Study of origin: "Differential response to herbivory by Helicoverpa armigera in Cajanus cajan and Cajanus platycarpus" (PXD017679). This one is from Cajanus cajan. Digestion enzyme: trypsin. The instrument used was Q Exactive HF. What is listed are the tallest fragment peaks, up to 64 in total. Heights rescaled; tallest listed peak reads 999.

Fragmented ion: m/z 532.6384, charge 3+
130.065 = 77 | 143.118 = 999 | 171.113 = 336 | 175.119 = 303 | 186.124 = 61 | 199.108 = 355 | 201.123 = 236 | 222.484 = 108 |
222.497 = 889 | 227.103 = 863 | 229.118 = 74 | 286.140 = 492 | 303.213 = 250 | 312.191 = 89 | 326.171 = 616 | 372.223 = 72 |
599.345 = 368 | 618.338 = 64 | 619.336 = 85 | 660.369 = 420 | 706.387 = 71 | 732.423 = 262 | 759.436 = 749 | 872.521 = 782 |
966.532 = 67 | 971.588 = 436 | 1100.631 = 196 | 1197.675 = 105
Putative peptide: GLDLPEVLVEVEKR
Probability: 99%
Molecular formula: C71H122N18O23
Calculated monoisotopic mass: 1594.8930 Da
Precursor error: +0.2 ppm
Matched intensity: 80%
From protein: Inositol-1,4,5-trisphosphate 5-phosphatase 4 (KK1_006012, A0A151U2D2)
Precursor neutral mass: 1594.893 Da
Residues the ladder does not order: G1-L2, E10-E12
What each peak is:
143.118 a2
227.103 int(PE)
872.521 y7
759.436 y6
326.171 int(DLP)
286.140 b3
971.588 y8
660.369 y5
599.345 y10^2
199.108 int(PE-CO)
171.113 b2
175.119 y1
303.213 y2
201.123 int(LD-CO)
1100.631 y9
1197.675 y10
229.118 int(LD)